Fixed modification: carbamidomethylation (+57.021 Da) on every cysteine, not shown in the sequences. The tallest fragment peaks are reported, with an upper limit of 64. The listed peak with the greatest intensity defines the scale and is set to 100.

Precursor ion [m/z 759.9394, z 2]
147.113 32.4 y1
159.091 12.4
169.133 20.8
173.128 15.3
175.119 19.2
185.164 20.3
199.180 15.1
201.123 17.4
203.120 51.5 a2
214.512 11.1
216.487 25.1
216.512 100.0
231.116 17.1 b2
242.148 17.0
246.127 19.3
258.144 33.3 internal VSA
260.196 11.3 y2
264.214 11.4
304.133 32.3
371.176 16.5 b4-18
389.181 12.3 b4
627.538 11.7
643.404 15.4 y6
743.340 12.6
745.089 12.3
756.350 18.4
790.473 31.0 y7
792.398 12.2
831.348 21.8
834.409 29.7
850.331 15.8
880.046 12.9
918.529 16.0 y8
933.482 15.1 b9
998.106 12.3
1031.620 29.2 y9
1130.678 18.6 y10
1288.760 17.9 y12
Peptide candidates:
- MVSAVLQFGNIVLK	near certain
Formula: C70H119N17O18S
Error: +0.2 ppm
Matched intensity: 39%
Bond coverage: 9 of 13
Protein's organism: Bos taurus

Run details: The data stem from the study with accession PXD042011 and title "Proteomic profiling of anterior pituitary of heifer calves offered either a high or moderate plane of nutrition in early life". The sample derives from Bos taurus. Experimental condition: material: anterior pituitary; time: 21 weeks of age. For digestion, trypsin was used. Mass spectrometer Q Exactive HF, fragmentation HCD.